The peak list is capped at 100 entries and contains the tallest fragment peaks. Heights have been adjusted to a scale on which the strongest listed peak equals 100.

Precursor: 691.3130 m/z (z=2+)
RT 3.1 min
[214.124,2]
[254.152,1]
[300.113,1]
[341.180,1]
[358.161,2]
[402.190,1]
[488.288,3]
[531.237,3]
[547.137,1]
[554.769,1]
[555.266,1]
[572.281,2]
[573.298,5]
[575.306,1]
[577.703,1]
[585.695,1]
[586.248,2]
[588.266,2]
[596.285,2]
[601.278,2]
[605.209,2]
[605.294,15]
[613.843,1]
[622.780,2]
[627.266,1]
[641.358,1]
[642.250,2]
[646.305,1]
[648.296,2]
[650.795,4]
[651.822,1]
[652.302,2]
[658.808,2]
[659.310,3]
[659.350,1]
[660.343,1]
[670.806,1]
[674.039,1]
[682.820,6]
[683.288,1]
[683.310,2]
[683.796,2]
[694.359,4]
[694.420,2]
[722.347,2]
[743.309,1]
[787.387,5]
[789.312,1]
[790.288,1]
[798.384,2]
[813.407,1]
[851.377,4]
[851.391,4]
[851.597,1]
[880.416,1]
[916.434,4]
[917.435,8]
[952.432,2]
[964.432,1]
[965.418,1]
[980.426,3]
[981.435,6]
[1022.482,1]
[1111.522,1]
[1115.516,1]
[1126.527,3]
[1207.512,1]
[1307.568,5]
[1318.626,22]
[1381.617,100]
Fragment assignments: 488.288 y4, 575.306 y5, 722.347 y6, 851.391 y7, 980.426 y8, 554.769 y9++, 605.294 y10++, 531.237 b4, 1207.512 b10, 787.387 y7-CH4SO, 916.434 y8-CH4SO, 596.285 y10-H2O++, 789.312 b6-H2O, 790.288 b6-NH3, 1381.617 precursor, 555.266 y9++ M+1
Assignment: [+57.0215]-DTKEEM[+15.9949]SELAR (confidence 25%); alternatively D[+57.0215]TKEEM[+15.9949]SELAR (confidence 10%)
Positional isomers that this scan does not fully resolve.

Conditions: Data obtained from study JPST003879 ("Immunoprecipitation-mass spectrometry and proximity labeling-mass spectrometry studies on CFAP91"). Source organism: Mus musculus. Conditions of this sample: method: nanoLC-MS/MS, timsTOF Pro. Protein digestion was performed with trypsin.